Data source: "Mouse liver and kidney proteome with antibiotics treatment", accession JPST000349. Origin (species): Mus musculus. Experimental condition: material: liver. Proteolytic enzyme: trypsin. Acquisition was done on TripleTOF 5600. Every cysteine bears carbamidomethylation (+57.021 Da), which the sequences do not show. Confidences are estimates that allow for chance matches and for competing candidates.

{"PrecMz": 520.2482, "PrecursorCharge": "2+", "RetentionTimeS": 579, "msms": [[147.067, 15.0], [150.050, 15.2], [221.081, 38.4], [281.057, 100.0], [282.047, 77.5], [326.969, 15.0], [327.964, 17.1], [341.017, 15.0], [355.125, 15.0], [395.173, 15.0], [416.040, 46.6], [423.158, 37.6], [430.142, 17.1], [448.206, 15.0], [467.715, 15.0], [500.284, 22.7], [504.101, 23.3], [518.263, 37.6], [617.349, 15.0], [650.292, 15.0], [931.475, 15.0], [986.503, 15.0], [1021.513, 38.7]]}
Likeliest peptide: (pyro)-QSSHVQSQR
Certainty: very likely
PTMs: cyclisation to pyroglutamate on the N-terminus
Elemental formula: C41H66N16O16
Mass error: -2.3 ppm
Intensity explained: 17%
Backbone bonds with an ion: 3 of 8
Species: Mus musculus
Order taken from the database: Q1-H4, S7-R9
Identified fragments:
* 423.158 = b4
* 518.263 = y4
* 617.349 = y5
* 650.292 = b6